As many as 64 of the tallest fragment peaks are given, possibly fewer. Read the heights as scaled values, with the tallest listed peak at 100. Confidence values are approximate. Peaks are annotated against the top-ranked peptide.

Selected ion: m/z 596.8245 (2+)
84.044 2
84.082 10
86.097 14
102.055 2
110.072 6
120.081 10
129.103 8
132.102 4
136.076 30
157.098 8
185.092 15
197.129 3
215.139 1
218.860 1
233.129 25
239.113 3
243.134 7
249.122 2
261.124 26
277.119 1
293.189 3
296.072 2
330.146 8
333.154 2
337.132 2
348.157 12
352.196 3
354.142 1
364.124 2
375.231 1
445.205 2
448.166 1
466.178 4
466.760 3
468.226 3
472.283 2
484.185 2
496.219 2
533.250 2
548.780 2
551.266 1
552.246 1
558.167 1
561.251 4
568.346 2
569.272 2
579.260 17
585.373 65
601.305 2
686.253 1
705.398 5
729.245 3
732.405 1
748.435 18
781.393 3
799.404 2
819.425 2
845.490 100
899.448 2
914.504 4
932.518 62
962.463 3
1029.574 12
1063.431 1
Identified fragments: 132.10 y1+ +L | 375.23 y3+ +RS | 585.37 y5+ +PI | 293.19 y5++ | 748.44 y6+ +Y | 845.49 y7+ +P | 932.52 y8+ +S | 466.76 y8++ | 1029.57 y9+ +P | 261.12 b2+ +YP | 348.16 b3+ +S | 445.21 b4+ +P | 568.35 y5-NH3+ | 914.50 y8-H2O+ | 330.15 b3-H2O+ | 233.13 a2+ | 157.10 internal PS-CO | 185.09 internal PS | 86.10 immonium L/I | 136.08 immonium Y
Interpretation: YPSPYPIRSL
Estimated confidence: very strong, 99%
Mods: none | Theoretical neutral mass: 1191.6288 Da | Explained intensity: 75% | Bond coverage: 7 of 9 | Protein: Presenilin-associated rhomboid-like protein, mitochondrial (PARL, Q9H300) | Species: Homo sapiens | Measured neutral mass: 1191.634 Da | Residues whose order the peaks leave open: P6-I7, R8-S9

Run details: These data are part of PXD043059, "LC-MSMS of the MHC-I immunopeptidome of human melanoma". The origin of the sample is Homo sapiens. Sample details: extract: MHC class I immunoprecipitated peptides. These peptides were analyzed without prior protease digestion. Tandem mass spectra were obtained on orbitrap.